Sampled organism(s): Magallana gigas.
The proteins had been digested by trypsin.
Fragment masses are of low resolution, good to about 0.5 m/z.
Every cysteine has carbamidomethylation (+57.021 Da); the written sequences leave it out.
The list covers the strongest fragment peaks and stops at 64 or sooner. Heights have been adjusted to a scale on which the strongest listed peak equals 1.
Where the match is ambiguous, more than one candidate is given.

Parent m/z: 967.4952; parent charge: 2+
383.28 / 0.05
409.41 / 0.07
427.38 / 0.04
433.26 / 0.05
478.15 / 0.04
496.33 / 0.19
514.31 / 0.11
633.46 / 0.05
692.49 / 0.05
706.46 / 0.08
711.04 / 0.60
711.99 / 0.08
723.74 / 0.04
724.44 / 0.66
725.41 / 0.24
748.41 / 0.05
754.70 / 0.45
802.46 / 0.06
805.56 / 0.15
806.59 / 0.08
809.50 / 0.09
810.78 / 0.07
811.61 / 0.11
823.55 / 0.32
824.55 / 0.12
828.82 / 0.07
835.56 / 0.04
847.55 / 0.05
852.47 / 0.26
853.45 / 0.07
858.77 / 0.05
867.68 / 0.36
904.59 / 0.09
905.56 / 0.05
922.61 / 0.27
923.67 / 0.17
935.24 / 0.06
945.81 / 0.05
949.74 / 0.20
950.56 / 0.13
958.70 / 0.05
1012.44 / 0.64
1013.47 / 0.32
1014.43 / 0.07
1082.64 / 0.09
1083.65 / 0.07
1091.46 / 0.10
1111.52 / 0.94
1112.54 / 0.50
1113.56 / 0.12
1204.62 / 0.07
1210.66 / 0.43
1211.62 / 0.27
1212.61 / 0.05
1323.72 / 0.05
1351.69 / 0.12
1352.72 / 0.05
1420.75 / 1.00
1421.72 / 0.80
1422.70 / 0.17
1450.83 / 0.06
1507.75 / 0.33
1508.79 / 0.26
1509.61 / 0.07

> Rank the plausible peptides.
EALLSPLVVCQPSMSFR
Probability correct: 99%
Could also be: n/a

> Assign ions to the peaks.
852.47: y7 | 1012.44: y8 | 1111.52: y9 | 1210.66: y10 | 1323.72: y11 | 1420.75: y12 | 711.04: y12++ | 1507.75: y13 | 754.70: y13++ | 867.68: y15++ | 427.38: b4 | 514.31: b5 | 823.55: b8 | 922.61: b9 | 1082.64: b10 | 835.56: y7-NH3 | 496.33: b5-H2O | 805.56: b8-H2O | 904.59: b9-H2O | 724.44: b7 or y6 | 958.70: parent-H2O++ | 806.59: b8-H2O M+1 | 824.55: b8 M+1 | 853.45: y7 M+1 | 905.56: b9-H2O M+1 | 923.67: b9 M+1 | 1013.47: y8 M+1 | 1083.65: b10 M+1 | 1112.54: y9 M+1 | 1211.62: y10 M+1 | 1421.72: y12 M+1

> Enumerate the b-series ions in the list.
b4, b5, b8, b9 and b10.

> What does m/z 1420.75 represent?
mz=1420.75; ion=y12; description=the last 12 residues (PLVVCQPSMSFR), charge 1+

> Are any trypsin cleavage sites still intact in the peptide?
None were missed.

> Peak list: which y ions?
y7, y8, y9, y10, y11, y12, y13 and y15.